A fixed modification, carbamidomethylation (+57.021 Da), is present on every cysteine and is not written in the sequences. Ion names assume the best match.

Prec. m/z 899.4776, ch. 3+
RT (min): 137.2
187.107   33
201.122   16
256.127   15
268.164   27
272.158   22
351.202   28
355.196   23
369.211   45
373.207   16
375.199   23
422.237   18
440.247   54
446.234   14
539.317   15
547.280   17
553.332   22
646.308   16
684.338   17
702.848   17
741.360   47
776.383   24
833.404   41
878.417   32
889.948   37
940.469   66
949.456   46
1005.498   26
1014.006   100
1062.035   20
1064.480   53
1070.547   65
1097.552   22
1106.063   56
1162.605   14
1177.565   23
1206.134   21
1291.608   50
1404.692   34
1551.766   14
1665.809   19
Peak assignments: b2 at 187.11, int. SL at 201.12, b3-H2O at 268.16, int. SLA at 272.16, b4-H2O at 355.20, b4 at 373.21, y3 at 375.20, y4 at 446.23, b6-H2O at 539.32, y5 at 547.28, y12²⁺ at 646.31, y6 at 684.34, y13²⁺ at 702.85, y7 at 741.36, y14²⁺ at 776.38, y15²⁺ at 833.40, y8 at 878.42, y16²⁺ at 889.95, y17²⁺ at 940.47, y9 at 949.46, y18-NH3²⁺ at 1005.50, y18²⁺ at 1014.01, y19-NH3²⁺ at 1062.04, y10 at 1064.48, y19²⁺ at 1070.55, y20-NH3²⁺ at 1097.55, y20²⁺ at 1106.06, y21²⁺ at 1162.61, y11 at 1177.57, y12 at 1291.61, y13 at 1404.69, y14 at 1551.77, y15 at 1665.81
Proposed peptides:
  VSVSLALFTLNFLNIDAHGHTAAER (confident)
Chemical formula: C121H190N34O36
Theoretical neutral mass: 2695.4082 Da
Intensity explained: 84%
Cleavages seen: 20 of 24
Neutral mass: 2695.411 Da
Order taken from the database: V1-S2, V3-S4, A23-R25

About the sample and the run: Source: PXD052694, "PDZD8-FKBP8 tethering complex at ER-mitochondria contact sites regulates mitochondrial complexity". The biological source of the sample is Mus musculus. Proximity labeling with TurboID knocked into the endogenous Pdzd8 locus of mouse Neuro2a cells was used to identify proteins near PDZD8 at ER-mitochondria contact sites. Cells were labeled with biotin and biotinylated peptides were enriched and identified by LC-MS/MS. The digest was prepared with trypsin. Data acquired on Q Exactive.